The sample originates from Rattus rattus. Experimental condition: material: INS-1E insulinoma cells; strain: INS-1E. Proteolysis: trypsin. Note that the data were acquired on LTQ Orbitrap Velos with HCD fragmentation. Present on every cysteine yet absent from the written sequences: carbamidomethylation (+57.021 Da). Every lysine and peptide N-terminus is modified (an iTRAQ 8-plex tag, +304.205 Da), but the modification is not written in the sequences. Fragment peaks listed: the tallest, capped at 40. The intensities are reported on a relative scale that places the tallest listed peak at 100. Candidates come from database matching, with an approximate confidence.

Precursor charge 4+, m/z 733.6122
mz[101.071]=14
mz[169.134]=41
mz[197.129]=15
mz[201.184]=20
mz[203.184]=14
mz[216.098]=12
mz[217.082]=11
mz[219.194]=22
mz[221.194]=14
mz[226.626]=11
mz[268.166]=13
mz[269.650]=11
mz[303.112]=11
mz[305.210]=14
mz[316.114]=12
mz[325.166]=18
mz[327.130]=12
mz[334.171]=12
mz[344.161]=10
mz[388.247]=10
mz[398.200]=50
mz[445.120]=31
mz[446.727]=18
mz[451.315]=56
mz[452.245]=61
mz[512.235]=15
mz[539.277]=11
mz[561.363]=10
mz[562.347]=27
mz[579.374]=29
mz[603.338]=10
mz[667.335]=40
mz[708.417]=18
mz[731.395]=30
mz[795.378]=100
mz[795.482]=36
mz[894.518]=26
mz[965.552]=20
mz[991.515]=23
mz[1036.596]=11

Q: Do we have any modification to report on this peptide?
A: Yes. Reportable: oxidation on M1.

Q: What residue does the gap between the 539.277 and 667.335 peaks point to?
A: The match is glutamine (Q): gap 128.058, residue mass 128.059.

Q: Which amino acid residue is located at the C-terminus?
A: Lysine, i.e. K.

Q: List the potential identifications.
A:
#1 M[Oxidation]SQQPVAEDAGTECAAAVSEQK | 0.99

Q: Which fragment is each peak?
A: y1 451.32, y2 579.37, y3 708.42, y5 894.52, y6 965.55, y7 1036.60, b1 452.25, b2 539.28, b3 667.34, b6 991.52, y2-H2O 561.36, y2-NH3 562.35, b3-CH4SO 603.34, b4-CH4SO 731.40, int. PV-CO 169.13, int. PV 197.13, int. SQ 216.10, int. SE 217.08, int. PVA 268.17, int. CAA 303.11, int. AED 316.11, int. PVAED 512.24, imm Q 101.07, intact tag 305.21